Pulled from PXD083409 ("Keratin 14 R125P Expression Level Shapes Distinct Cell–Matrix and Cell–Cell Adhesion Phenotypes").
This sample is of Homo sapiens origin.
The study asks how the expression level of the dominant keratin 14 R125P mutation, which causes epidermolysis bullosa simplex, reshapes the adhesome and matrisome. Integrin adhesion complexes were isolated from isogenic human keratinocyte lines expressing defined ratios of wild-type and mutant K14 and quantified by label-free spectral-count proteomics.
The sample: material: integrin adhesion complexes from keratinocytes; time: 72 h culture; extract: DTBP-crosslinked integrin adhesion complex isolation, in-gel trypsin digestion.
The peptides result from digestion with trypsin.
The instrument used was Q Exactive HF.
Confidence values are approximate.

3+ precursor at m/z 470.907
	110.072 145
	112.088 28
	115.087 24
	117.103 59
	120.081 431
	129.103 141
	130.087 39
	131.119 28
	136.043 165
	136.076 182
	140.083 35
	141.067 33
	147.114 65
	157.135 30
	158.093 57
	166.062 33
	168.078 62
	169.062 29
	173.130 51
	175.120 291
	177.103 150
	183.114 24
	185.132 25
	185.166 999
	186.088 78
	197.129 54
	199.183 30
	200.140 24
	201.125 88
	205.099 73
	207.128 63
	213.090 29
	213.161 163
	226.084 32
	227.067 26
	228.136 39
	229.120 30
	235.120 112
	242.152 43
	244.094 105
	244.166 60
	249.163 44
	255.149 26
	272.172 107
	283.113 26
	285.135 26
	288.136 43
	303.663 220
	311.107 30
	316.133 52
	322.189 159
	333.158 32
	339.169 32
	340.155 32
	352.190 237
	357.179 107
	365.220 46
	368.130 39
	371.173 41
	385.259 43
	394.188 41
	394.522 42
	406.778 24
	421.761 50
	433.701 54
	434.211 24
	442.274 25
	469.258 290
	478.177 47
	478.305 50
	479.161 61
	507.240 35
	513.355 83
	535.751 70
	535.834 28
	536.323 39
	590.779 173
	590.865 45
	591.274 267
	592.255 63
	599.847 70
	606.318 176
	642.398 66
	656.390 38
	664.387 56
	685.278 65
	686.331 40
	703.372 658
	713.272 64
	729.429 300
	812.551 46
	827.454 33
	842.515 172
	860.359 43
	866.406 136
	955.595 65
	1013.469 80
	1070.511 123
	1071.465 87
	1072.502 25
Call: LVQGFM(diox)PHFFR
Conf.: probable
Elemental formula: C67H95N17O15S | Backbone bonds with an ion: 9 of 10 | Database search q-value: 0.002 | Protein match: Plasminogen activator inhibitor 1 (SERPINE1, P05121) | Measured neutral mass: 1409.699 Da | Residues whose order the peaks leave open: L1-V2
Peak annotations:
- imm H, 110.072
- imm R-17, 112.088
- imm F, 120.081
- y1-17, 158.093
- y1, 175.120
- internal-GF-28, 177.103
- a2, 185.166
- internal-QG, 186.088
- internal-VQ-28, 200.140
- internal-GF, 205.099
- b2, 213.161
- internal-VQ, 228.136
- internal-PH, 235.120
- internal-FM(diox)-28, 283.113
- internal-HF, 285.135
- y4(2+), 303.663
- internal-FM(diox), 311.107
- y2, 322.189
- internal-QGF, 333.158
- y5(2+), 352.190
- internal-GFM(diox), 368.130
- y6(2+), 433.701
- y3, 469.258
- y7(2+), 507.240
- y8(2+), 535.751
- y4, 606.318
- y5, 703.372
- y6, 866.406
- y7, 1013.469
- b9-17, 1072.502